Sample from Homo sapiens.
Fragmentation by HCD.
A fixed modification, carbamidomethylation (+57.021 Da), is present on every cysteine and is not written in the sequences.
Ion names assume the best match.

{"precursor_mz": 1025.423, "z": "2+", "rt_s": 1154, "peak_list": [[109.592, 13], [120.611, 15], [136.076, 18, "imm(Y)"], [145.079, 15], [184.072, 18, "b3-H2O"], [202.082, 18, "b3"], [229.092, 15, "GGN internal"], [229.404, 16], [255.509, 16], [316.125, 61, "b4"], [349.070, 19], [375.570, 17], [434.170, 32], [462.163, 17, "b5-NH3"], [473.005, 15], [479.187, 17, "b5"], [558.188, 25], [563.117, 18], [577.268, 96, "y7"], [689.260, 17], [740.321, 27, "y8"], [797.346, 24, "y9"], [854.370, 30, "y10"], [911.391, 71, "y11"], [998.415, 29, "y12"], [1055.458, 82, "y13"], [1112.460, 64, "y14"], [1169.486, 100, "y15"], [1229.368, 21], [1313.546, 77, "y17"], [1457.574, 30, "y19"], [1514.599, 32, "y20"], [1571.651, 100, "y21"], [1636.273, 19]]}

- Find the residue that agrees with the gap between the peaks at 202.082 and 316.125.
  A residue mass of 114.043, that of asparagine (N), matches the observed gap of 114.043.

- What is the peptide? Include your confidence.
  SGGNYGGGSGSGGGSGGGYGGGSGSR
Estimated probability: 0.99
Lower-ranked matches: none

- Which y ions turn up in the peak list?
  y7, y8, y9, y10, y11, y12, y13, y14, y15, y17, y19, y20 and y21.

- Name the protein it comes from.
  Keratin, type I cytoskeletal 9 (KRT9, P35527), residues 554 to 579.

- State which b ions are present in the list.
  b3, b4 and b5.